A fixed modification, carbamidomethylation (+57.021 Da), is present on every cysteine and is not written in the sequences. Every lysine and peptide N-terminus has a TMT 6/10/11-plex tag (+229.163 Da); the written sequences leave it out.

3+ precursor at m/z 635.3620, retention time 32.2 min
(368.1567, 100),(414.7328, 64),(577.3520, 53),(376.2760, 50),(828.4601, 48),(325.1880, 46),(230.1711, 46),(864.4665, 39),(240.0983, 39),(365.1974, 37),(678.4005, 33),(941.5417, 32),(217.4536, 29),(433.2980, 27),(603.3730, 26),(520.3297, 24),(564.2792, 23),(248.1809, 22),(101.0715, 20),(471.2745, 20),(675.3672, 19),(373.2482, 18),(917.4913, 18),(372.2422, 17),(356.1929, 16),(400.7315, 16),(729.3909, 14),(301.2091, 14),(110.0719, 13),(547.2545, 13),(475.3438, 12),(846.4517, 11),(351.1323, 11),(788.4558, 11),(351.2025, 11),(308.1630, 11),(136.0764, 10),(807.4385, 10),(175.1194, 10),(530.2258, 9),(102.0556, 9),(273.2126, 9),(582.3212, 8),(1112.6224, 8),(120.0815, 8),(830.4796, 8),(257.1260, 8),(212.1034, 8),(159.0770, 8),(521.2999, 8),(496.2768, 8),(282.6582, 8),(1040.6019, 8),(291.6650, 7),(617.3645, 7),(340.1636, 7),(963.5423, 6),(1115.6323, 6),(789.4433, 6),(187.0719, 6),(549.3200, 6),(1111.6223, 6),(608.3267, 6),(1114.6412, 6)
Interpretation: HQSFVLVGETGSGK, 99%
Modifications: only the fixed ones
Molecular formula: C79[13C]8H140N20[15N]2O25
Calculated monoisotopic mass: 1903.0569 Da
Mass error: +3.8 ppm
Precursor neutral mass: 1903.064 Da
Order not shown by the fragments: H1-S3
Matched peaks: 376.2760 -> y1 | 433.2980 -> y2 | 520.3297 -> y3 | 577.3520 -> y4 | 678.4005 -> y5 | 807.4385 -> y6 | 864.4665 -> y7 | 963.5423 -> y8 | 582.3212 -> b3 | 291.6650 -> b3^2 | 729.3909 -> b4 | 365.1974 -> b4^2 | 828.4601 -> b5 | 414.7328 -> b5^2 | 941.5417 -> b6 | 471.2745 -> b6^2 | 1040.6019 -> b7 | 549.3200 -> b8^2 | 846.4517 -> y7-H2O | 282.6582 -> b3-H2O^2 | 356.1929 -> b4-H2O^2 | 159.0770 -> int TG | 187.0719 -> int GE | 101.0715 -> immonium Q | 102.0556 -> immonium E | 110.0719 -> immonium H | 120.0815 -> immonium F | 230.1711 -> tag ion

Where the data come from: The material is from Rattus norvegicus. Experimental condition: material: adenohypophysis; multiplexed conditions: negative control and GnRH (gonadorelin) treated. Digestion enzyme: trypsin. Spectra from Q Exactive HF, fragmentation method HCD.